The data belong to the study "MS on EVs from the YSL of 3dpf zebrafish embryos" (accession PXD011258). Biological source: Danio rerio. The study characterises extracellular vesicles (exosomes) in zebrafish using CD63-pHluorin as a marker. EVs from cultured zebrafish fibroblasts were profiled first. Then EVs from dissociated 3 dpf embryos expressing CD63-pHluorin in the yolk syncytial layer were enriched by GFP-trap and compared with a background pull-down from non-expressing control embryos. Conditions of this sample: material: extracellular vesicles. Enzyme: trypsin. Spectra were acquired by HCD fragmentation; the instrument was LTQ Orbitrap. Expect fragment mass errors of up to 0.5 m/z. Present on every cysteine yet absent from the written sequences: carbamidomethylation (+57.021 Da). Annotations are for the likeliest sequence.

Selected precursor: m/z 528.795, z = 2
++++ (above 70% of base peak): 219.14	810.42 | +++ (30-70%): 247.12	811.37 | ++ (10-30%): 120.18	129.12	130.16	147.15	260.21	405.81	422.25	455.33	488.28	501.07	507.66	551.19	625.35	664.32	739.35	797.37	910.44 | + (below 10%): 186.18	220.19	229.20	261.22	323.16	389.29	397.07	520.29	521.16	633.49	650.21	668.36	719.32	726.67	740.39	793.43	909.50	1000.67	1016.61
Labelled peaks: 810.42 -> y7; 219.14 -> a2; 811.37 -> y7 isotope; 247.12 -> b2; 405.81 -> y7²⁺; 455.33 -> y8²⁺; 147.15 -> y1; 260.21 -> y2; 129.12 -> y1-H2O; 797.37 -> b7; 551.19 -> b5-H2O; 488.28 -> y4; 739.35 -> y6; 625.35 -> y5; 910.44 -> b8; 909.50 -> y8; 793.43 -> y7-NH3; 229.20 -> b2-H2O; 740.39 -> y6 isotope; 389.29 -> y3; 650.21 -> b6-H2O; 668.36 -> b6
Assignment: FVANHVELK
Certainty: high, 99%
Theoretical neutral mass: 1055.5764 Da
Share of listed intensity explained: 74%
Bond coverage: 8 of 8
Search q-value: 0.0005
Protein match: Dolichyl-diphosphooligosaccharide--protein glycosyltransferase subunit 2 isoform X1 (rpn2, A0AC58GPH3)
Observed mass: 1055.575 Da
Residues the ladder does not order: none